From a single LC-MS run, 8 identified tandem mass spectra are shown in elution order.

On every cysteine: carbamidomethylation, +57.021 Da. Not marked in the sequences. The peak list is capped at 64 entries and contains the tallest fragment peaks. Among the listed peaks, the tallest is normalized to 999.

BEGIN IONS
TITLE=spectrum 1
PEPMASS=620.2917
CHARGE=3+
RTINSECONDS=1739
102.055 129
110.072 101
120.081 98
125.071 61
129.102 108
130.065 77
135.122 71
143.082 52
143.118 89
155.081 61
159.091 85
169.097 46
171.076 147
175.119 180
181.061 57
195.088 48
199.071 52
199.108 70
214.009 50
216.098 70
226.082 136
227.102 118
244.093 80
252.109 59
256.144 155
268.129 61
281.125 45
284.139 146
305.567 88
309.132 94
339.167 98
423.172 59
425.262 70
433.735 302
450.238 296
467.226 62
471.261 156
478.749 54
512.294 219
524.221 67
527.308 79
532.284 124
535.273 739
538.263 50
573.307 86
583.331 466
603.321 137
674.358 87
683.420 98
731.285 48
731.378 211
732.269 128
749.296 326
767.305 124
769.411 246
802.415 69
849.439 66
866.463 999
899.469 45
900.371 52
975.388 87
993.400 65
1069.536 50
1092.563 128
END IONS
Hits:
1) ENTNGHNPEPWASHLR	confident
Peaks accounted for: y1 (175.119), y3 (425.262), y4 (512.294), y5 (583.331), y6 (769.411), y7 (866.463), y7++ (433.735), y9 (1092.563), b2 (244.093), b7 (767.305), b9 (993.400), y7-NH3 (849.439), b2-H2O (226.082), b7-H2O (749.296), b9-H2O (975.388), a1 (102.055), a2 (216.098), internal GH (195.088), internal PE-CO (199.108), internal PE (227.102), internal HN (252.109), internal PW-CO (256.144), internal PW (284.139), internal NGH (309.132), internal NGHN (423.172), immonium H (110.072), immonium W (159.091)

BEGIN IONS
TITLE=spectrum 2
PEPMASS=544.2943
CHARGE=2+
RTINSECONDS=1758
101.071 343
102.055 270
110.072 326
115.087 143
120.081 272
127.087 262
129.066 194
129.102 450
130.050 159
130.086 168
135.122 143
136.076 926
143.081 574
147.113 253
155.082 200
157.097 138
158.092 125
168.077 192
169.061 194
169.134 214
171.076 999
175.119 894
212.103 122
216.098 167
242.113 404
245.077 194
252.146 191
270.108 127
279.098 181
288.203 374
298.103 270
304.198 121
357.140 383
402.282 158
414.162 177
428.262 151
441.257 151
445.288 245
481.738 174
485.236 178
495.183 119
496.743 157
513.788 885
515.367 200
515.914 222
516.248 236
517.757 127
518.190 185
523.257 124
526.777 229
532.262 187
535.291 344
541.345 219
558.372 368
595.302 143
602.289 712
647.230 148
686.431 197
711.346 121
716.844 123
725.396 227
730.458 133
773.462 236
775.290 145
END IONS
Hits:
1) QGESQLR[Deamidated]IR	probable
Peaks accounted for: y1 (175.119), y2 (288.203), y3 (445.288), y4 (558.372), y5 (686.431), y6 (773.462), y3-NH3 (428.262), y4-NH3 (541.345), b2-H2O (168.077), b2-NH3 (169.061), b3-NH3 (298.103), a1 (101.071), a2 (158.092), prec-H2O++ (535.291), immonium E (102.055)

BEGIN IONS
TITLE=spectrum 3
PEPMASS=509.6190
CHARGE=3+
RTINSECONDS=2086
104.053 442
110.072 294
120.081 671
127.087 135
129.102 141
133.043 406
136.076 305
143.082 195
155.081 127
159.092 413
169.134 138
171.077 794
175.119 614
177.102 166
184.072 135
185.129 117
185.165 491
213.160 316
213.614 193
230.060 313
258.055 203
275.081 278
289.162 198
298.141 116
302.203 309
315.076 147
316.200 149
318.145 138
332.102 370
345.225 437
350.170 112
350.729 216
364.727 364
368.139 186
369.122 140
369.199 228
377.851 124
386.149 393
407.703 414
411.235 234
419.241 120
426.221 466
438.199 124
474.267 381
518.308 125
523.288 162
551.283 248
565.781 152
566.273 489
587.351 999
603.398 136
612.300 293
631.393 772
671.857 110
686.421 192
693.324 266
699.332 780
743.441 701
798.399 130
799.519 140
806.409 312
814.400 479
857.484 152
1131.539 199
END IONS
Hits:
1) YVRVLPVSWHNR as its M+1 isotope	confident
Peaks accounted for: y1 (175.119), y2 (289.162), y3 (426.221), y3++ (213.614), y4 (612.300), y5 (699.332), y5++ (350.170), y6 (798.399), b3 (419.241), b4 (518.308), b5 (631.393), b5++ (316.200), b6++ (364.727), y4-NH3++ (298.141), a5 (603.398), immonium H (110.072), immonium Y (136.076), immonium W (159.092)

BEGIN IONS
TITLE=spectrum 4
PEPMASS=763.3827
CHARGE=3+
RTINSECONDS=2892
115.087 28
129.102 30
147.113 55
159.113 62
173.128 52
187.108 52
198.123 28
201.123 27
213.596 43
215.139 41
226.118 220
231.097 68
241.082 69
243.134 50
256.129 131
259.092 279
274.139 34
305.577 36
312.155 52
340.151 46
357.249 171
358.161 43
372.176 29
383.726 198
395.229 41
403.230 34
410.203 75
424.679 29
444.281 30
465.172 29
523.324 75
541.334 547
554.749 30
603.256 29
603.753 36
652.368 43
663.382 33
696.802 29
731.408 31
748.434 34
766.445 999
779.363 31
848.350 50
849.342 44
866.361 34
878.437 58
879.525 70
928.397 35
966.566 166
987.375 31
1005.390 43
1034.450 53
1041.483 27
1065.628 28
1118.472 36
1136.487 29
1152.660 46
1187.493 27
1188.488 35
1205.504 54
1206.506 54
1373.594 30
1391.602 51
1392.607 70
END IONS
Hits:
1) EEVPDHDNSLSVSIPQPSPLK	confident
Peaks accounted for: y1 (147.113), y3 (357.249), y4 (444.281), y5 (541.334), y7 (766.445), y7++ (383.726), y8 (879.525), y9 (966.566), y10 (1065.628), y11 (1152.660), b2 (259.092), b3 (358.161), b10 (1136.487), y1-H2O (129.102), y5-H2O (523.324), y6-NH3 (652.368), y7-H2O (748.434), b2-H2O (241.082), b3-H2O (340.151), b9-H2O (1005.390), b10-H2O (1118.472), b11-H2O (1205.504), b11-H2O++ (603.256), b11-NH3++ (603.753), b13-H2O (1391.602), b13-NH3++ (696.802), a2 (231.097), internal SV-CO (159.113), internal SL-CO (173.128), internal SV (187.108), internal PQ-CO (198.123), internal SL (201.123), internal PQ (226.118), internal SVS-H2O (256.129), internal SVS (274.139), internal VPD (312.155), internal PSPL (395.229), internal PQPS (410.203), internal PDHD (465.172), b11-H2O isotope (1206.506), b13-H2O isotope (1392.607)

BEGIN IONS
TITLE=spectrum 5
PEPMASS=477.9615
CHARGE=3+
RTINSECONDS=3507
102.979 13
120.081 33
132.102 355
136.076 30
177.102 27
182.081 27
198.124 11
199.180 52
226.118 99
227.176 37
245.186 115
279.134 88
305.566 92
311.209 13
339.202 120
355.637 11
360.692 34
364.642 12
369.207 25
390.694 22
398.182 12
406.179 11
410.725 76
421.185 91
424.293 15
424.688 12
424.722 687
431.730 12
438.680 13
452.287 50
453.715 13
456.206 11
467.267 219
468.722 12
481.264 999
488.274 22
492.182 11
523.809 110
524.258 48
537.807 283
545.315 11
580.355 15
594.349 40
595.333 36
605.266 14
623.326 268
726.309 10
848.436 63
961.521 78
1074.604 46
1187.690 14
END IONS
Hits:
1) TREHVPQLLLLL	confident
Peaks accounted for: y1 (132.102), y2 (245.186), b4 (524.258), b5 (623.326), b6++ (360.692), b7 (848.436), b7++ (424.722), b8 (961.521), b8++ (481.264), b9 (1074.604), b9++ (537.807), b10 (1187.690), b10++ (594.349), y2-H2O (227.176), a5 (595.333), internal PQ-CO (198.124), internal PQ (226.118), internal PQL (339.202), internal PQLL (452.287)

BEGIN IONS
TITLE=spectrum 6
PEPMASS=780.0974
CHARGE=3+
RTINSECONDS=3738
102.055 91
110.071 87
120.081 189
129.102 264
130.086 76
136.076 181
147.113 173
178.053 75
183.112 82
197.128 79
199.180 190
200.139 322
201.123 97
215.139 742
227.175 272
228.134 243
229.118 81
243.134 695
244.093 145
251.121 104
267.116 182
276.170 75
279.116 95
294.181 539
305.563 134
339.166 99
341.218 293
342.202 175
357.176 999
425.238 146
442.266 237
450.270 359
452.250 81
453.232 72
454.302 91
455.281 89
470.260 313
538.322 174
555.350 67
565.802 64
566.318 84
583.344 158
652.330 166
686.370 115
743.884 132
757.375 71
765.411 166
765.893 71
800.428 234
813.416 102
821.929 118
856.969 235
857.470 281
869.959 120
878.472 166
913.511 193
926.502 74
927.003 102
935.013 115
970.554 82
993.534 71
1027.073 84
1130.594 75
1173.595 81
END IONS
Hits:
1) LENLLLLDLQHNR[Deamidated]LSDGVFK	probable
Peaks accounted for: y1 (147.113), y2 (294.181), y3++ (197.128), y4 (450.270), y6 (652.330), y7 (765.411), y10 (1173.595), y14++ (821.929), y15++ (878.472), y16++ (935.013), b2 (243.134), b3 (357.176), b4 (470.260), b5 (583.344), y1-H2O (129.102), y1-NH3 (130.086), y2-H2O (276.170), y14-NH3++ (813.416), y15-NH3++ (869.959), y16-NH3++ (926.502), b3-H2O (339.166), b4-H2O (452.250), b4-NH3 (453.232), b5-NH3 (566.318), a2 (215.139), a4 (442.266), a5 (555.350), internal LS-H2O (183.112), internal LL-CO (199.180), internal NL-CO (200.139), internal LS (201.123), internal LL (227.175), internal NL (228.134), internal LD (229.118), internal EN (244.093), internal NLL (341.218), internal LLD (342.202), internal NLLL (454.302), immonium E (102.055), immonium H (110.071), immonium F (120.081), y16-NH3++ isotope (927.003)

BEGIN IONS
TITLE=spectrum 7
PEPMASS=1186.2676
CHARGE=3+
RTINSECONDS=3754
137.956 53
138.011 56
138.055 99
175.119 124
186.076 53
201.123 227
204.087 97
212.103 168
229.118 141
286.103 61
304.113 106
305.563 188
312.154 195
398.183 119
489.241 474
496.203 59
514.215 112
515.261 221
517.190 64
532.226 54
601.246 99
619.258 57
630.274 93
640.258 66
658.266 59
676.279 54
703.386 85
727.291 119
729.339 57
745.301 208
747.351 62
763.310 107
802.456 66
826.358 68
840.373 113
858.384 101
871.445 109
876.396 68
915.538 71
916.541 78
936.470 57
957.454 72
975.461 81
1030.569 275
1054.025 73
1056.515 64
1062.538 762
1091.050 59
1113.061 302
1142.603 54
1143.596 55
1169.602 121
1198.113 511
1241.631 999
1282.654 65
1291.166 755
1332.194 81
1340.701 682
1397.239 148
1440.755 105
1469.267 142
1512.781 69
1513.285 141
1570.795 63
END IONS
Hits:
1) EVTSDSGSIVVSGLTPGVEYTYTIQVLRDGQER as its M+1 isotope	probable
Peaks accounted for: y1 (175.119), y4 (489.241), y14++ (871.445), y18++ (1062.538), y19++ (1113.061), y20++ (1169.602), y21++ (1198.113), y22++ (1241.631), y23++ (1291.166), y24++ (1340.701), y25++ (1397.239), y26++ (1440.755), y27++ (1469.267), y28++ (1512.781), b2 (229.118), b5 (532.226), b6 (619.258), b7 (676.279), b8 (763.310), b9 (876.396), b10 (975.461), y18-NH3++ (1054.025), y23-NH3++ (1282.654), y24-NH3++ (1332.194), b3-H2O (312.154), b5-H2O (514.215), b6-H2O (601.246), b7-H2O (658.266), b8-H2O (745.301), b9-H2O (858.384), b10-H2O (957.454), b11-H2O (1056.515), a2 (201.123), internal TSD-H2O (286.103), internal TSD (304.113), y28++ isotope (1513.285)

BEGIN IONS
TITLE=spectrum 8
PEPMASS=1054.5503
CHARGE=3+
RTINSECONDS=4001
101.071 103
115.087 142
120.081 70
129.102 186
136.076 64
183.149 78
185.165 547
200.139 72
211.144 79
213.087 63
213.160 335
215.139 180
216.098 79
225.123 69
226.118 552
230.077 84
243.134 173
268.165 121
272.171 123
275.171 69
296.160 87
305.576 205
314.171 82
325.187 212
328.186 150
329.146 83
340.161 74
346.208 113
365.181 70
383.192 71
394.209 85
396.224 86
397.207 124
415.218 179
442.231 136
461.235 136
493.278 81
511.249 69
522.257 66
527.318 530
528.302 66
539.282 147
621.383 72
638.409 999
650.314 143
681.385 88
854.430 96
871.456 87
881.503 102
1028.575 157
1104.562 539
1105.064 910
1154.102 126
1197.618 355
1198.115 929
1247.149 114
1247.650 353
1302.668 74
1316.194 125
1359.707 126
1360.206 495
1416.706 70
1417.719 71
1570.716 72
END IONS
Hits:
1) LVDNPQVSVPFELQWMLIHCDPLRPR as its M+2 isotope	probable
Peaks accounted for: y2 (272.171), y5 (638.409), y17++ (1104.562), y18++ (1154.102), y19++ (1197.618), y20++ (1247.149), y22++ (1359.707), b2 (213.160), b3 (328.186), b4 (442.231), b5 (539.282), y5-NH3 (621.383), y21-NH3++ (1302.668), b5-NH3 (522.257), b6-NH3 (650.314), a2 (185.165), internal PQV (325.187), internal VDN (329.146), internal NPQ (340.161), immonium Q (101.071), immonium F (120.081), y17++ isotope (1105.064), y19++ isotope (1198.115), y20++ isotope (1247.650), y22++ isotope (1360.206)

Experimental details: The sample is from Mus musculus. The sample: treatment: pulsed SILAC heavy lysine diet. The protein sample was treated with trypsin for digestion. For these spectra the fragmentation method was HCD.